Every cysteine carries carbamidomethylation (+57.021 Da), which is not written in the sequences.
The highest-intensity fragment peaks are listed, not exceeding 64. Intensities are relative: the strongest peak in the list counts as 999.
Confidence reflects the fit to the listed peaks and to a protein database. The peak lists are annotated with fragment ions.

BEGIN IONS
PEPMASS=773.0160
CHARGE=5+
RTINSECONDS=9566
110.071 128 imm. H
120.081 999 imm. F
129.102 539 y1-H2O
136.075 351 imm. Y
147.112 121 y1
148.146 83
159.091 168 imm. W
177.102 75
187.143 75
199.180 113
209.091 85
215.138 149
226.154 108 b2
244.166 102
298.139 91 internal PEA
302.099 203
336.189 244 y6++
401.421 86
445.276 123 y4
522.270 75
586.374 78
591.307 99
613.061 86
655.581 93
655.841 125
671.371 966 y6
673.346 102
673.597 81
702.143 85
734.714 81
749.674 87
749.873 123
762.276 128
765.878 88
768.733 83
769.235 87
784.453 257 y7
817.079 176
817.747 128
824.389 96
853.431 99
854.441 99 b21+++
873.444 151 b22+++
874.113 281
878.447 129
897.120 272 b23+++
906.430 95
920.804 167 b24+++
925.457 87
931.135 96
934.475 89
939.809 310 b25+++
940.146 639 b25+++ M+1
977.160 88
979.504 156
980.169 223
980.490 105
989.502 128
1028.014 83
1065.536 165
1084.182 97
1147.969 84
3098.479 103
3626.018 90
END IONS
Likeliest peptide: KPENFAKYQAFELIHARWAM(ox)LGAAGFIIPEALNK
Confidence: probable, 90%
Mods: oxidation on M20
Precursor error: +5.2 ppm
Cleavages seen: 10 of 33
Residues the ladder does not order: K1-P2, E3-L21, F26-I27, P29-E30, A31-N33

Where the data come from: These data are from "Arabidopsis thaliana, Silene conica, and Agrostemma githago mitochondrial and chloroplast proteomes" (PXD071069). Recorded for this sample: organism: Arabidopsis thaliana; strain: Col-0; material: purified chloroplasts from rosette leaves; time: about 9 weeks after sowing; medium: potting mix, short day (10 h light); extract: PreOmics iST lysis, S-trap tryptic digest. Proteins were proteolysed with trypsin. MS/MS on Q Exactive HF, fragmentation by HCD.